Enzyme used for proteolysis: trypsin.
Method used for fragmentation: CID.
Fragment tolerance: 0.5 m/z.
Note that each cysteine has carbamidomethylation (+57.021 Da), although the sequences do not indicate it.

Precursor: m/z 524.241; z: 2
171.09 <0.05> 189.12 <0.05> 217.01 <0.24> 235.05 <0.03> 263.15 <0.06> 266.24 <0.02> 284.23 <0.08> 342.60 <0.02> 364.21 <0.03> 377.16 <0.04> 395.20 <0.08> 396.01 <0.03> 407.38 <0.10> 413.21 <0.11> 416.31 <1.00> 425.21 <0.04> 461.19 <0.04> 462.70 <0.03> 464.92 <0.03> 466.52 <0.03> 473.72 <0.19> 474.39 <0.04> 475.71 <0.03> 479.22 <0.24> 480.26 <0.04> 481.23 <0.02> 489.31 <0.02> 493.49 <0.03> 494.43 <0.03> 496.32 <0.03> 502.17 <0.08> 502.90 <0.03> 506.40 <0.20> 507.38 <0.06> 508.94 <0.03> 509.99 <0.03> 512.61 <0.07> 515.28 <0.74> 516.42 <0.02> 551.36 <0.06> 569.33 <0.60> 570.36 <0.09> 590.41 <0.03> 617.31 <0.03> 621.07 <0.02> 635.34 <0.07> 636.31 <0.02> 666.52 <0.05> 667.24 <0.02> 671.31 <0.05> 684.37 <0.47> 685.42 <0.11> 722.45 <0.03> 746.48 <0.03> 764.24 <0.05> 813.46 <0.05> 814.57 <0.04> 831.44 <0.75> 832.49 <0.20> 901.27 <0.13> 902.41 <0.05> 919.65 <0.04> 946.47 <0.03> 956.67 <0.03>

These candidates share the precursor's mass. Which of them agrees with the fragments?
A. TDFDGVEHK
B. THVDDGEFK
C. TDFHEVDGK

Selected: A, TDFDGVEHK. Ion matches (b and y): 16 for A, 6 for B and 9 for C.

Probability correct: 0.99
Assignments:
284.23	y2
413.21	y3
569.33	y5
684.37	y6
831.44	y7
416.31	y7++
946.47	y8
473.72	y8++
217.01	b2
364.21	b3
479.22	b4
635.34	b6
901.27	b8
266.24	y2-H2O
395.20	y3-H2O
551.36	y5-H2O
813.46	y7-H2O
407.38	y7-H2O++
461.19	b4-H2O
617.31	b6-H2O
189.12	a2
515.28	precursor-H2O++
396.01	y3-H2O iso1
480.26	b4 iso1
570.36	y5 iso1
636.31	b6 iso1
685.42	y6 iso1
814.57	y7-H2O iso1
832.49	y7 iso1
902.41	b8 iso1